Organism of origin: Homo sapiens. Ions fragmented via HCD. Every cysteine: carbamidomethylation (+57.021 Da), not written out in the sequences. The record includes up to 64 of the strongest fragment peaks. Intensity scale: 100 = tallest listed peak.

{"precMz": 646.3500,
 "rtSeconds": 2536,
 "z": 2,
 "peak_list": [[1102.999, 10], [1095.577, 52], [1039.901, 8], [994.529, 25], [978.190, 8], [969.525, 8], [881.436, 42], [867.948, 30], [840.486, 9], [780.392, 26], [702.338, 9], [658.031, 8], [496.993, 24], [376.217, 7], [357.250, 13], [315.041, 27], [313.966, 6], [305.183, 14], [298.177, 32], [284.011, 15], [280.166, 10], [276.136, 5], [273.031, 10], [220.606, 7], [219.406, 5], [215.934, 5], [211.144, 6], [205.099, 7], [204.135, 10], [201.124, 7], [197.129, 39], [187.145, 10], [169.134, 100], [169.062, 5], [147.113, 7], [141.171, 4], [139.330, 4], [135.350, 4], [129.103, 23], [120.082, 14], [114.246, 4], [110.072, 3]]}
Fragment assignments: y1 +K = 147.113 | y2 +G = 204.135 | y3 +T = 305.183 | y4 +A = 376.217 | y7 +FQE = 780.392 | y8 +T = 881.436 | y9 +L = 994.529 | y10 +T = 1095.577 | b2 +PV = 197.129 | b3 +T = 298.177 | y1-H2O = 129.103 | b3-H2O = 280.166 | a2 = 169.134 | internal-VT = 201.124 | internal-FQ = 276.136 | immonium F = 120.082
Best candidate: PVTLTFQEATGK (99%)
Mods: none; Precursor error: +2.7 ppm; Intensity explained: 62%; Bonds covered: 8 of 11; From protein: Cytosolic non-specific dipeptidase (CNDP2, Q96KP4); Position in protein: 419-430; Species: Homo sapiens; Observed mass: 1290.685 Da